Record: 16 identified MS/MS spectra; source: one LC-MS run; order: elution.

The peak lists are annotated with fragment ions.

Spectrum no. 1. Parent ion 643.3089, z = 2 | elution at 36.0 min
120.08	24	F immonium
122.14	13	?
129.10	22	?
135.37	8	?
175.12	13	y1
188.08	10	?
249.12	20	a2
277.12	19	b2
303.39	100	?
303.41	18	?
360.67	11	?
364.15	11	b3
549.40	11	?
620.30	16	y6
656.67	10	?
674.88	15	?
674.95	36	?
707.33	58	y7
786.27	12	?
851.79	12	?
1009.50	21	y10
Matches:
  FESSKSETASGR (good, 90%)
Observed mass: 1284.603 Da

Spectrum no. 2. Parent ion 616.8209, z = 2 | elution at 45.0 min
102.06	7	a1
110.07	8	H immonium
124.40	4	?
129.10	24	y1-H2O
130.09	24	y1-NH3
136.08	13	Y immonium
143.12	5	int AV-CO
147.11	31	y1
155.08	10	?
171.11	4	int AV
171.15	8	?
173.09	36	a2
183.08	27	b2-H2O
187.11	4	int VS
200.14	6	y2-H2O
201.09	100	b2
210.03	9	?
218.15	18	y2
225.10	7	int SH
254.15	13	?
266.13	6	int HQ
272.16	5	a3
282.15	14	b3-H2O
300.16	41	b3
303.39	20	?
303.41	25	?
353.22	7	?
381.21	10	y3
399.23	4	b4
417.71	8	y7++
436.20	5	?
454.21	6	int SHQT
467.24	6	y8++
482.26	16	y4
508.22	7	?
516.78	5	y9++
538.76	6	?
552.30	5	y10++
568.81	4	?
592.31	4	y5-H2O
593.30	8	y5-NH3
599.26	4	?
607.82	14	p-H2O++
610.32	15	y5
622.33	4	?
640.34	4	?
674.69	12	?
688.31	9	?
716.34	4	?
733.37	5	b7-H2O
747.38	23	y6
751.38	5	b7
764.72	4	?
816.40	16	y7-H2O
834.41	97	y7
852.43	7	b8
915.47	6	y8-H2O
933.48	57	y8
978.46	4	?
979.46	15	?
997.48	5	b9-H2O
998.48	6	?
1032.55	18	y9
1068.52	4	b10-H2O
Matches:
  EAVVSHQTYAK (firm, 99%)
Observed mass: 1231.627 Da

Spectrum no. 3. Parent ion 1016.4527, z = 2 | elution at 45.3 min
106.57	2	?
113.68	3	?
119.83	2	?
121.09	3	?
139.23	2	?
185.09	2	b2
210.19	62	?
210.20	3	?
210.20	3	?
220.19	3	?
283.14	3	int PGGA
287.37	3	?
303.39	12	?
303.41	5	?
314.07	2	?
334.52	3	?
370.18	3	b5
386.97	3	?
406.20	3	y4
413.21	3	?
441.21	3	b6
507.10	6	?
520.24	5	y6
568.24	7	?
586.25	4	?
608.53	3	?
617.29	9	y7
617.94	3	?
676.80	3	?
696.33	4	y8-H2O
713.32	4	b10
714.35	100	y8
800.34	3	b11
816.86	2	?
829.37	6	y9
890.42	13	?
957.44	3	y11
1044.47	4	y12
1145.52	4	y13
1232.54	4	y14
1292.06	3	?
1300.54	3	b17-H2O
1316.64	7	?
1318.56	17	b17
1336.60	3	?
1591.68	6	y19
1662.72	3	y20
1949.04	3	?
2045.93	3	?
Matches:
  SPGGAAGSGASSTSGADPPGGGSDK (firm, 99%)
Observed mass: 2030.891 Da

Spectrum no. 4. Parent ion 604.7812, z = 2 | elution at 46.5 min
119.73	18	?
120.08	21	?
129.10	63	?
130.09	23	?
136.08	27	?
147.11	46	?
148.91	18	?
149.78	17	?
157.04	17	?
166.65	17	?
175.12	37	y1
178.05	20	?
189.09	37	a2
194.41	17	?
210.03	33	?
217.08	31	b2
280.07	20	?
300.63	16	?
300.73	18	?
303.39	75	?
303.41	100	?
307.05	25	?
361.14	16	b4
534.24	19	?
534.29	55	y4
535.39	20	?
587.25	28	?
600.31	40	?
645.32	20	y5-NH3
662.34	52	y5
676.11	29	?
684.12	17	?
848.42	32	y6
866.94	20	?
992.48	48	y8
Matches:
  SEGSWQAC(cam)KR (firm, 99%)
Observed mass: 1207.548 Da

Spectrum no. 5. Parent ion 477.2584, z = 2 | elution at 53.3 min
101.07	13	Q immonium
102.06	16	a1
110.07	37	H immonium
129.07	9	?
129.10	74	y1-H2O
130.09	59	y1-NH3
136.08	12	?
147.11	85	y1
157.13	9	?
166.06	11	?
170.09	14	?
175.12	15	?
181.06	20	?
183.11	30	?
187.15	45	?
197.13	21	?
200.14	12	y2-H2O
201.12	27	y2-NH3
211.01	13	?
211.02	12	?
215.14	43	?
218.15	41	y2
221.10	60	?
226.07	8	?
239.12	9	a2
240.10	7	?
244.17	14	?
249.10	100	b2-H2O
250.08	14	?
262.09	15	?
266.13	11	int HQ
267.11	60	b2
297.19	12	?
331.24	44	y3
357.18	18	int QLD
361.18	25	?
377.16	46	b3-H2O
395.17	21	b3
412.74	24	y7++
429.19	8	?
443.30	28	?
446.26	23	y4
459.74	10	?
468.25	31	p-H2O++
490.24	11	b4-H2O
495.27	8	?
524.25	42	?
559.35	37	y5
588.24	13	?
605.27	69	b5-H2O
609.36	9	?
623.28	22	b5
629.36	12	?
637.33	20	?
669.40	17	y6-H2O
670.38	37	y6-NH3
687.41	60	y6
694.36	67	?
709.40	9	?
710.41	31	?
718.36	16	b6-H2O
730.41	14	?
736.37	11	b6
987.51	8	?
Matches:
  EHQLDLAK (firm, 99%)
Observed mass: 952.502 Da
Likely interfering peptide: NM(ox)GLYGER, 2+, precursor 478.22. Ions: y1 = 175.12 | b2 = 262.09 | y3 = 361.18 | y4 = 524.25 | y5 = 637.33 | y6 = 694.36

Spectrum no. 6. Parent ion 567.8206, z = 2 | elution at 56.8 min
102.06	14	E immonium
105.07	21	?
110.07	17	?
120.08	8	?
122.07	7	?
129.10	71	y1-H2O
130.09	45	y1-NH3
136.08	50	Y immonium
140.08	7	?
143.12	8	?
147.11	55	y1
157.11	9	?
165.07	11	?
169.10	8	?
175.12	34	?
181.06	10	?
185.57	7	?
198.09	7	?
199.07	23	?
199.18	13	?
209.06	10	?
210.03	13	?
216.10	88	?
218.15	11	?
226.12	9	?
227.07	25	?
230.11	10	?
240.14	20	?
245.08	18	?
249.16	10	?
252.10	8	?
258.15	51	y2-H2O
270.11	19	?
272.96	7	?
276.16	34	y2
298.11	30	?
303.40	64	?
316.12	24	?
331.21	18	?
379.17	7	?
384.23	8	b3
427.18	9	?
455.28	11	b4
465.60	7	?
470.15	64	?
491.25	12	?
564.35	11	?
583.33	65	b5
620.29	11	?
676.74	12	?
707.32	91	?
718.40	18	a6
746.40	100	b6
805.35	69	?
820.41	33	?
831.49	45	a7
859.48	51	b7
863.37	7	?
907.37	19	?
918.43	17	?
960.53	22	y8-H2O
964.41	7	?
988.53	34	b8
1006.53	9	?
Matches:
  RQVAQYIEK (firm, 99%)
Observed mass: 1133.627 Da

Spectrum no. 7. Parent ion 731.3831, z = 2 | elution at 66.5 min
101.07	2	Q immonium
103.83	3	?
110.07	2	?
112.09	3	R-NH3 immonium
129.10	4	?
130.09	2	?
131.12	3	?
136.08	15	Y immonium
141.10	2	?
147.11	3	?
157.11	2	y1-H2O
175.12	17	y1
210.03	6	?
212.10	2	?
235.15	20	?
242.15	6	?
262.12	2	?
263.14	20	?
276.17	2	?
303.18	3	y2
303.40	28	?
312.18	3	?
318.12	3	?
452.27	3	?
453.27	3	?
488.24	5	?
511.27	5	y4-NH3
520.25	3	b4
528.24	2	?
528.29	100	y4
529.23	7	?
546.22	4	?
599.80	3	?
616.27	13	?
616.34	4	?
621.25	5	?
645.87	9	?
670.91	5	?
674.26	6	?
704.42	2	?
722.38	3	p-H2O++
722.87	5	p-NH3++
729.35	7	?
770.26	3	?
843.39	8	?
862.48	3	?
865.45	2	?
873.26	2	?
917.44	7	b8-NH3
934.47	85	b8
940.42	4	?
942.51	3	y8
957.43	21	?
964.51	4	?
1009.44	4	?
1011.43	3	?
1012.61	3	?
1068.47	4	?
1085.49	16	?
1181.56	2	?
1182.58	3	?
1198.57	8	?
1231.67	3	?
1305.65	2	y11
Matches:
  RAYEVLSDPQQR (good, 90%)
Observed mass: 1460.752 Da
Likely interfering peptide: YVIQNNLSGC(cam)HR, 2+, precursor 730.86. Ions: b2 = 263.14 | y2 = 312.18 | y4 = 529.23 | y5 = 616.27 | y6 = 729.35 | y7 = 843.39 | y8 = 957.43 | y9 = 1085.49 | y10 = 1198.57

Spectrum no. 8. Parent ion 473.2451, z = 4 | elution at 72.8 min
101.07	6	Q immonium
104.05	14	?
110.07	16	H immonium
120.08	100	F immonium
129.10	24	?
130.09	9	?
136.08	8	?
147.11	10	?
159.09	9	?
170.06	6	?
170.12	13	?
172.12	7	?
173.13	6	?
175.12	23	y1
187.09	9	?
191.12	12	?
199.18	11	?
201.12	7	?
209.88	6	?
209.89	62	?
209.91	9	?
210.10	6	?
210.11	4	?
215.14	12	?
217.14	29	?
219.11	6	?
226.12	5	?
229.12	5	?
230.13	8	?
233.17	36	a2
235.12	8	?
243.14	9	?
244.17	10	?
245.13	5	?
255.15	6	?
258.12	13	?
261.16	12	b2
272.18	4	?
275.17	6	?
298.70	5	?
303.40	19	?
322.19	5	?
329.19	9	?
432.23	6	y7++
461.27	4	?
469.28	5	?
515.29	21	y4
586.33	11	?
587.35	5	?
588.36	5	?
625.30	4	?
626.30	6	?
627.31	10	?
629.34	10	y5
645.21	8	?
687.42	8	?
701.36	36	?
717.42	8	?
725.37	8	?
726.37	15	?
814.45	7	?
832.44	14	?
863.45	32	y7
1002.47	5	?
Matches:
  FLLEQC(cam)HVPHNPKDR (good, 90%)
Observed mass: 1888.951 Da

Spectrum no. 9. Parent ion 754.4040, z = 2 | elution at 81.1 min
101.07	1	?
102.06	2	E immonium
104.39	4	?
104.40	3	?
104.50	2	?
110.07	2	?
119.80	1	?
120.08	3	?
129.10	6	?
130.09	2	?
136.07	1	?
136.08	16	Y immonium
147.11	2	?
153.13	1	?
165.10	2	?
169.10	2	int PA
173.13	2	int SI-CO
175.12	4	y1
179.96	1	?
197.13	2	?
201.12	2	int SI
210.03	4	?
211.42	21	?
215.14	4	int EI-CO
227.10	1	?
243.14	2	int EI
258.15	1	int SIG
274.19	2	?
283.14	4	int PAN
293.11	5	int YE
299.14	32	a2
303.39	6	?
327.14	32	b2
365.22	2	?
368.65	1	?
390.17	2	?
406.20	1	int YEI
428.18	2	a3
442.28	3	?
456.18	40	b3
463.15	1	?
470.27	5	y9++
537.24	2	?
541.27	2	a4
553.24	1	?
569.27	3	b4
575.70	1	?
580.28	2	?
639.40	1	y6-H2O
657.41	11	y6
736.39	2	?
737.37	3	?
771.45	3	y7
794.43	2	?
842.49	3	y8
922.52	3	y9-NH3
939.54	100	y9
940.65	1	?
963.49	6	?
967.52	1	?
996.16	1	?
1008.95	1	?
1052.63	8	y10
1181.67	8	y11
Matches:
  YYEIPANPSIGKR (firm, 99%)
Observed mass: 1506.793 Da

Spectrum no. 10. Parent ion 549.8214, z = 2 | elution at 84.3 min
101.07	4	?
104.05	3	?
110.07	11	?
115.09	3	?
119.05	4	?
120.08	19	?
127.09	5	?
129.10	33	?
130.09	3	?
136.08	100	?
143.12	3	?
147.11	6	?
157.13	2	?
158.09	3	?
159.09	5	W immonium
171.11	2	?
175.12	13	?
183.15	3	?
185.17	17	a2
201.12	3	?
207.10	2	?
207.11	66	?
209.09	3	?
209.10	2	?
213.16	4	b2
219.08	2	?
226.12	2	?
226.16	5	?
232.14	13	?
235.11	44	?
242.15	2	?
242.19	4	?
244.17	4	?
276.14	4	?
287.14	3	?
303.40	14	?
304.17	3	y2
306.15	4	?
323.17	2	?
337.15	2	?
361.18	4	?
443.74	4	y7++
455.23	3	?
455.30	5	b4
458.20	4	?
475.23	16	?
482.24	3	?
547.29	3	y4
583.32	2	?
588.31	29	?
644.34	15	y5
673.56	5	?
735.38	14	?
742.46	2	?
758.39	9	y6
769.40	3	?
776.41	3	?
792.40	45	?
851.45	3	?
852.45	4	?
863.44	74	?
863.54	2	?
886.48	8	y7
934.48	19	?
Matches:
  VLKNPKDWV (good, 90%)
Observed mass: 1097.628 Da
Likely interfering peptide: YAAGFLNEGR, 2+, precursor 549.28. Ions: y1 = 175.12 | y2 = 232.14 | b2 = 235.11 | b3 = 306.15 | y3 = 361.18 | y4 = 475.23 | y5 = 588.31 | y6 = 735.38 | y7 = 792.40 | y8 = 863.44 | y9 = 934.48

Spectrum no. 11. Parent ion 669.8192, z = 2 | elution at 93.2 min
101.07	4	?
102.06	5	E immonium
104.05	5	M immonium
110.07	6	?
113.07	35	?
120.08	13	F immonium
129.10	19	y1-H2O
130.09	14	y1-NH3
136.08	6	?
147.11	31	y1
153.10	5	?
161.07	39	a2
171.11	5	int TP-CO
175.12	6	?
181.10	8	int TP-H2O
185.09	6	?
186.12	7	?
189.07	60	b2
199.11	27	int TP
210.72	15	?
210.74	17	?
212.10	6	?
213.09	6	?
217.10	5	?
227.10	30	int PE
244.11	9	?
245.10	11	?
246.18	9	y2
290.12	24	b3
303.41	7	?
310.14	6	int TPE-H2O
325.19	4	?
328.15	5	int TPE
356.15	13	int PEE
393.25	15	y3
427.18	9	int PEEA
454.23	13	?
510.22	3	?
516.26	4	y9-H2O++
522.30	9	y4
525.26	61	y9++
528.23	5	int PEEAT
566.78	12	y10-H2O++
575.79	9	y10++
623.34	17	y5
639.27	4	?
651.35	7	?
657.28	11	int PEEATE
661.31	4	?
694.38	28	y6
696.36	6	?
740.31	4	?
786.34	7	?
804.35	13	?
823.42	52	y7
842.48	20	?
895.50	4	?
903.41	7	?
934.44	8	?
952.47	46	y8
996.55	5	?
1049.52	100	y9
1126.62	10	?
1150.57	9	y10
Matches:
  GMTPEEATEFVK (firm, 99%)
Observed mass: 1337.624 Da

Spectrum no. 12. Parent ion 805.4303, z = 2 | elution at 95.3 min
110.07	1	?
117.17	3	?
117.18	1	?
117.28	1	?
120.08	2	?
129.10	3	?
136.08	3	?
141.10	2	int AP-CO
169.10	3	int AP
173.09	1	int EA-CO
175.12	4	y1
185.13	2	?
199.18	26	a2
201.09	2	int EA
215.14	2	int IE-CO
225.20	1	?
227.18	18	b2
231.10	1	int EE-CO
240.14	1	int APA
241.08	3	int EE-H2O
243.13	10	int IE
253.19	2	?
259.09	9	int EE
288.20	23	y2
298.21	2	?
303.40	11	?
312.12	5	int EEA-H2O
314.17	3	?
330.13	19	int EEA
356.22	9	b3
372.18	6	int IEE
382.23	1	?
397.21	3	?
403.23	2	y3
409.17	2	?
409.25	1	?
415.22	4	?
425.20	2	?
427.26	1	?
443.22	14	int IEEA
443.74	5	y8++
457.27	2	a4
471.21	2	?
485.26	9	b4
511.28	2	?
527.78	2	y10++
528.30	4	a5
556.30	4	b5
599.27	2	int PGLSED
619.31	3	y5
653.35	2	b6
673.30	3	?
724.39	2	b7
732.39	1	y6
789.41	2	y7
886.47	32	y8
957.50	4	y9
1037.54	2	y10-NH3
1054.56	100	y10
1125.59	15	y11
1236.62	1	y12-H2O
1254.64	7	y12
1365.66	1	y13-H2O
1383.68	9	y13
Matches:
  IIEEAPAPGLSEDLR (firm, 99%)
Observed mass: 1608.846 Da

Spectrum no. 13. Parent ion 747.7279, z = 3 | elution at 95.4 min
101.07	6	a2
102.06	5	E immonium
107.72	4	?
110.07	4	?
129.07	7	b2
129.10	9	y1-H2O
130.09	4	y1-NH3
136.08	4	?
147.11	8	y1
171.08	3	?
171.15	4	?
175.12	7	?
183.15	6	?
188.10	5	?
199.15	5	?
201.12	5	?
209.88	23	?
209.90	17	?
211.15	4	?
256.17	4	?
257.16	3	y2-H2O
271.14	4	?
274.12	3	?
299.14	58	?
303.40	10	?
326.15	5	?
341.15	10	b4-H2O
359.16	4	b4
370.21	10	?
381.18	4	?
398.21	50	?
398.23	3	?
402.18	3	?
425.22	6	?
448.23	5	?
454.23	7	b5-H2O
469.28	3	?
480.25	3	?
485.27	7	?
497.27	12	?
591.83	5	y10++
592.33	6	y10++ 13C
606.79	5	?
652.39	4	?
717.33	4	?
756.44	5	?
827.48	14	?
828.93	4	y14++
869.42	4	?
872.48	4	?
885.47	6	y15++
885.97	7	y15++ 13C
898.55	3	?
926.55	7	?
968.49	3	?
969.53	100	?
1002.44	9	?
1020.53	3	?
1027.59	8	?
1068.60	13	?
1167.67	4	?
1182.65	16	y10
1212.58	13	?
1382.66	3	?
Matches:
  GAETIIC(cam)QSVPPSRDEILQK (good, 90%)
Observed mass: 2240.162 Da

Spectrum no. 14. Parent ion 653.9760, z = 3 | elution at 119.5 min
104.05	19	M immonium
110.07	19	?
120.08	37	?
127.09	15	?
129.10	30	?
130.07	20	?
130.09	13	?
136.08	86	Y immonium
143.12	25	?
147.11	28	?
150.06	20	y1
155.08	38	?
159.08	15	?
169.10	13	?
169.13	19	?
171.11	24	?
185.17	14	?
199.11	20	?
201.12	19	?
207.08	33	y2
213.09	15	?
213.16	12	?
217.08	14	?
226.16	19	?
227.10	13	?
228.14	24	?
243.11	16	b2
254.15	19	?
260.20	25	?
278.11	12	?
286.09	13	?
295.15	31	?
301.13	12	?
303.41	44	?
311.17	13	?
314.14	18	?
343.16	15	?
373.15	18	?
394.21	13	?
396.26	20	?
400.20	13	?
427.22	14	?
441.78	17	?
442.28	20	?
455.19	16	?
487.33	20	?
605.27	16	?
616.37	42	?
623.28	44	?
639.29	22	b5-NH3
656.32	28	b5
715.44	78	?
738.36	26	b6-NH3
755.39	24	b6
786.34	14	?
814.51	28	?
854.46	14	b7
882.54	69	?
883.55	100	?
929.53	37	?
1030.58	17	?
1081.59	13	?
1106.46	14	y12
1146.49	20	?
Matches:
  QNINWVVPEGGGGPAYNGM (good, 90%)
Observed mass: 1958.906 Da
Likely interfering peptide: TPDIGGTNSSTDVVENILK, 3+, precursor 654.00. Ions: y1 = 147.11 | b2 = 199.11 | y2 = 260.20 | b3 = 314.14 | b4 = 427.22 | y4 = 487.33 | y5 = 616.37 | y6 = 715.44 | y7 = 814.51 | y8 = 929.53 | y9 = 1030.58 | b12 = 1146.49

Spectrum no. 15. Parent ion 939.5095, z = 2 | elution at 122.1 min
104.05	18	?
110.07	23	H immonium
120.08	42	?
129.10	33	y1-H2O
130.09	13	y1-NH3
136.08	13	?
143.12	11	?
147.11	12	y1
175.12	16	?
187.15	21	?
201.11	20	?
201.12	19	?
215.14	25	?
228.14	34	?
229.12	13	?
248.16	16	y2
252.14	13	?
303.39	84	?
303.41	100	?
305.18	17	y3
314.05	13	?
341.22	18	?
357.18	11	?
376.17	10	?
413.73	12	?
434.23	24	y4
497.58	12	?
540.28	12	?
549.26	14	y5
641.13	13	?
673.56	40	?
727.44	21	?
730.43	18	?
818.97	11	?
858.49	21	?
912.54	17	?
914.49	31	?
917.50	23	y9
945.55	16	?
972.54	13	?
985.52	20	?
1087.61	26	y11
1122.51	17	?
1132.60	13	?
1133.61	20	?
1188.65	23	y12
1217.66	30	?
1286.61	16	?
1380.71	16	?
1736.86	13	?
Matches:
  (pyro)-QSLIQHTGLVGVIDEGTK (good, 90%)
Observed mass: 1877.004 Da

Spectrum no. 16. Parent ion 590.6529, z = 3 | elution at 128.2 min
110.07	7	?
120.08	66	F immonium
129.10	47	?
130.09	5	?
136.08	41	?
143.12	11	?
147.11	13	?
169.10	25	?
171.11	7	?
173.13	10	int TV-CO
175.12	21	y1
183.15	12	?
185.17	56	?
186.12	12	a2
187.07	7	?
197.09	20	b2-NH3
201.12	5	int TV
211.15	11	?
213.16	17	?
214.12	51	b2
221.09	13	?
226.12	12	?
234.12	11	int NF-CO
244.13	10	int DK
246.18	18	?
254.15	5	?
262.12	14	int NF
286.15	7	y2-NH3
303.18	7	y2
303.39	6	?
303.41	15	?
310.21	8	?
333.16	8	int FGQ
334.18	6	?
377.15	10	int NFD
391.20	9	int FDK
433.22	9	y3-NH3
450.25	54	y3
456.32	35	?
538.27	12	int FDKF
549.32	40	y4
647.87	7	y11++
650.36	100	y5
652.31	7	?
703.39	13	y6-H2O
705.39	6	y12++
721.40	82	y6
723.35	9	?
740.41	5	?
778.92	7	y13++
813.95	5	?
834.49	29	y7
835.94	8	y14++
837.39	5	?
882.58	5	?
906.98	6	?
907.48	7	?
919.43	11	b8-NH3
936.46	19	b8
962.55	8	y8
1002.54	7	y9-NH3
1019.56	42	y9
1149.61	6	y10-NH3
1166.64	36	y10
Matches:
  VNFDKFGQLATVFQR (firm, 99%)
Observed mass: 1768.937 Da

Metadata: Species: Drosophila melanogaster. The digest was prepared with trypsin. How were the ions fragmented? By HCD.